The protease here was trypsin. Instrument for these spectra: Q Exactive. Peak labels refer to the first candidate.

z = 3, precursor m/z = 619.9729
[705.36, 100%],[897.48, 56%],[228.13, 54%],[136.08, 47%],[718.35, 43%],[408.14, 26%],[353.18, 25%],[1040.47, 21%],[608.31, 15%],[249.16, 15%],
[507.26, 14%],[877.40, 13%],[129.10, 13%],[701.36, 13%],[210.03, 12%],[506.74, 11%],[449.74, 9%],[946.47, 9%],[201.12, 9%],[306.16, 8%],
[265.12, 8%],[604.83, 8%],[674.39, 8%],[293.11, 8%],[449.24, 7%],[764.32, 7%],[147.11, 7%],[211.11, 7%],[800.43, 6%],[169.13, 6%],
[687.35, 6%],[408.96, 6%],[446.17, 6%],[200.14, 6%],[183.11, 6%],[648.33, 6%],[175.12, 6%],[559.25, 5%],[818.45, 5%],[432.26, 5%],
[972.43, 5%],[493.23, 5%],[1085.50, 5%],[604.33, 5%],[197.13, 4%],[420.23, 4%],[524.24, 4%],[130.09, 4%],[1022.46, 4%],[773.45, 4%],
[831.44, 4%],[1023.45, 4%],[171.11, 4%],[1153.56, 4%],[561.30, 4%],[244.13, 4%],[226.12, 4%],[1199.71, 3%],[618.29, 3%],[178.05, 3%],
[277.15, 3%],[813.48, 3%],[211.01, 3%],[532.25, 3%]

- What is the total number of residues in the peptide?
  16 residues in total.

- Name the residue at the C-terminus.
  It is lysine (K).

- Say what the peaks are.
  [(147.11, "y1 +K"), (420.23, "y3 +C(+57.02)L"), (507.26, "y4 +S"), (608.31, "y5 +T"), (818.45, "y7 +IP"), (277.15, "b2 +LY"), (648.33, "b5 +DKQ"), (705.36, "b6 +G"), (353.18, "b6 2+"), (877.40, "b8 +N(+0.98)G"), (1040.47, "b9 +Y"), (1153.56, "b10 +I"), (129.10, "y1-H2O"), (130.09, "y1-NH3"), (800.43, "y7-H2O"), (687.35, "b6-H2O"), (1022.46, "b9-H2O"), (1023.45, "b9-NH3"), (249.16, "a2"), (244.13, "internal-DK"), (446.17, "internal-PTSC(+57.02)"), (559.25, "internal-PTSC(+57.02)L"), (136.08, "imm. Y")]

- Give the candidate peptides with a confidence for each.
  LYDKQGN(+0.98)GYIPTSC(+57.02)LK, very likely, 95%

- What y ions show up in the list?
  y1, y3, y4, y5 and y7.

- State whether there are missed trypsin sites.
  It contains 1, located after K4.